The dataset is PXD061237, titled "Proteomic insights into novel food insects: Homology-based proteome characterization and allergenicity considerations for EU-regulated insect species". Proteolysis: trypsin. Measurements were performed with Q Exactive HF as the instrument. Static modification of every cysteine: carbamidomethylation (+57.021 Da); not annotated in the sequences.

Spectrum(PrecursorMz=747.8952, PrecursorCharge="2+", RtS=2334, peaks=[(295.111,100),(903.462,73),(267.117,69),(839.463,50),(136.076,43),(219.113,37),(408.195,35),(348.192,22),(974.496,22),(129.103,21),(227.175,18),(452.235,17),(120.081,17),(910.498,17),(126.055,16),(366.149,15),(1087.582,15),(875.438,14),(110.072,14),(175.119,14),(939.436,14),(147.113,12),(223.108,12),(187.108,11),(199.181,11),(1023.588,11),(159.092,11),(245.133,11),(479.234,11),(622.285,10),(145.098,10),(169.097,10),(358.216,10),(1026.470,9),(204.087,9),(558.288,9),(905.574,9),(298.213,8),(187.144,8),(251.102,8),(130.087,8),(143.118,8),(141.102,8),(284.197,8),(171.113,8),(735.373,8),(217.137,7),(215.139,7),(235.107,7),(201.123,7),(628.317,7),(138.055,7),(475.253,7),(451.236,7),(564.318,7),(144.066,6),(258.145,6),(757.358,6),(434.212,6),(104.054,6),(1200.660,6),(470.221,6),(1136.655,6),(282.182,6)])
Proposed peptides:
- YMILAPAIM[Oxidation]QAEK: very strong
PTMs: oxidation on M9 | Monoisotopic mass: 1493.7622 Da | Mass error: +9.1 ppm | Observed mass: 1493.776 Da | Residues the ladder does not order: Y1-M2, P6-A7, Q10-E12
Peak annotations: 295.11 -> b2, 903.46 -> y8, 267.12 -> a2, 839.46 -> y8-CH4SO, 136.08 -> imm. Y, 408.20 -> b3, 974.50 -> y9, 129.10 -> y1-H2O, 227.18 -> int IL, 452.24 -> y8^2+, 910.50 -> y9-CH4SO, 1087.58 -> y10, 147.11 -> y1, 199.18 -> int IL-CO, 1023.59 -> y10-CH4SO, 245.13 -> int MI, 622.29 -> y5, 169.10 -> int AP, 358.22 -> int MIL, 558.29 -> y5-CH4SO, 298.21 -> int ILA, 130.09 -> y1-NH3, 141.10 -> int AP-CO, 735.37 -> y6, 217.14 -> int MI-CO, 628.32 -> int PAIM[Oxidation]QA, 475.25 -> y4, 258.15 -> y2-H2O, 104.05 -> imm. M, 1200.66 -> y11, 282.18 -> int LAP